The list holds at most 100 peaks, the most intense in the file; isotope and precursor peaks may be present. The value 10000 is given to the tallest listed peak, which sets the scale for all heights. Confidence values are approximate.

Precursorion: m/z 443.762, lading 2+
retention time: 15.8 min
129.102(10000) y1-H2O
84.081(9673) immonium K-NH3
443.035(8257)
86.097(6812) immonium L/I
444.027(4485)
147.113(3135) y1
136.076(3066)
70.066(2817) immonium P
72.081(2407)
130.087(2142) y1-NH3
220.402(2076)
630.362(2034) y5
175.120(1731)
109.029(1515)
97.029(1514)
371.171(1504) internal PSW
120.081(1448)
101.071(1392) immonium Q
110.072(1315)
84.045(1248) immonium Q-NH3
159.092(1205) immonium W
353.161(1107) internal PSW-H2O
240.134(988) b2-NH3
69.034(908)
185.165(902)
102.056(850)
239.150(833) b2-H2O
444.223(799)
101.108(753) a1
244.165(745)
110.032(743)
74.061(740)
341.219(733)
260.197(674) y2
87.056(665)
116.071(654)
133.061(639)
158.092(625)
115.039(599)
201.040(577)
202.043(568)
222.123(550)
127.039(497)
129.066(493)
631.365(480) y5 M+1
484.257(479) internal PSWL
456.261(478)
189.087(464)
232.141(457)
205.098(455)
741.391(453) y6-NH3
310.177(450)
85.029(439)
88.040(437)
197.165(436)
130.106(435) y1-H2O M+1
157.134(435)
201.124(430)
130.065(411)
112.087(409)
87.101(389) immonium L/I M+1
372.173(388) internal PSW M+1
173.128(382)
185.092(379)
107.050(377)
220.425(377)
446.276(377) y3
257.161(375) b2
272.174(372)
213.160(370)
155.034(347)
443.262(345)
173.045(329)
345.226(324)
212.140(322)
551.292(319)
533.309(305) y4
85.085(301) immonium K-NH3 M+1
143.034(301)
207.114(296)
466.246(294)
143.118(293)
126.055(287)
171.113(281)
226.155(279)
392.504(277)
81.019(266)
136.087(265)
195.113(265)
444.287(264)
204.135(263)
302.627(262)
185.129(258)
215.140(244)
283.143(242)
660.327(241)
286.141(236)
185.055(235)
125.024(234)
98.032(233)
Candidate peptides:
* KQPSWLK - 0.98
PTMs: none; Bond coverage: 5 of 6; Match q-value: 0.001; From protein: 40S ribosomal protein S15 (PF3D7_1358800, Q8IDB0); Protein's organism: Plasmodium falciparum

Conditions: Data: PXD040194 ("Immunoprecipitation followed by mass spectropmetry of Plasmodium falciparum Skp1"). The sample analysed here came from Plasmodium falciparum 3D7. Peptides were produced with trypsin as the protease. These are HCD spectra acquired on Q Exactive HF.